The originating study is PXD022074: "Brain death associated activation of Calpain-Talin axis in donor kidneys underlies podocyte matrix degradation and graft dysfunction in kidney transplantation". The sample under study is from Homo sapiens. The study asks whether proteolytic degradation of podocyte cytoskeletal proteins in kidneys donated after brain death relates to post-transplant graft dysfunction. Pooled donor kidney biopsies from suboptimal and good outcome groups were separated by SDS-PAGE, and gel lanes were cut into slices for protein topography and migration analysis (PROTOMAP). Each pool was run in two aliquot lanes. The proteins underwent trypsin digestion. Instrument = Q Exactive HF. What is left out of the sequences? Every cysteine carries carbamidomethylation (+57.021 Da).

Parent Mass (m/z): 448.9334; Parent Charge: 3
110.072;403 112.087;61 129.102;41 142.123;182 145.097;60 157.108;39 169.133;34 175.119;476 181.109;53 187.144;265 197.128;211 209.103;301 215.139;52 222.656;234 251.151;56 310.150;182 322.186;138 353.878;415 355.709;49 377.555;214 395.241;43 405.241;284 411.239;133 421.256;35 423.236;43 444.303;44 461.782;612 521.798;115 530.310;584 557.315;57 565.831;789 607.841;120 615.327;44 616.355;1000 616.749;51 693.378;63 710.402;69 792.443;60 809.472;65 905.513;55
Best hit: ITAHLVHELRR (prob. 99%)
PTMs: none; Precursor mass error: -0.2 ppm; Intensity explained: 94%; Bonds covered: 8 of 10; Protein: 3-ketoacyl-CoA thiolase, mitochondrial (ACAA2, P42765); Residues: 361-371; Organism: Homo sapiens; Measured neutral mass: 1343.778 Da
Fragment ions:
mz,ion
110.072,imm. H
112.087,imm. R-NH3
157.108,y(1)-H2O
175.119,y(1)
181.109,int(AH-CO)
187.144,a(2)
197.128,b(2)-H2O
209.103,int(AH)
215.139,b(2)
222.656,y(3)^2
251.151,int(HL)
310.150,int(TAH)
322.186,int(AHL)
353.878,y(8)^3
355.709,y(5)^2
377.555,y(9)^3
395.241,a(4)
405.241,y(6)^2
411.239,y(10)^3
421.256,int(AHLV)
423.236,b(4)
444.303,y(3)
461.782,y(7)^2
521.798,y(8)-NH3^2
530.310,y(8)^2
557.315,y(9)-NH3^2
565.831,y(9)^2
607.841,y(10)-NH3^2
616.355,y(10)^2
693.378,y(5)-NH3
710.402,y(5)
792.443,y(6)-NH3
809.472,y(6)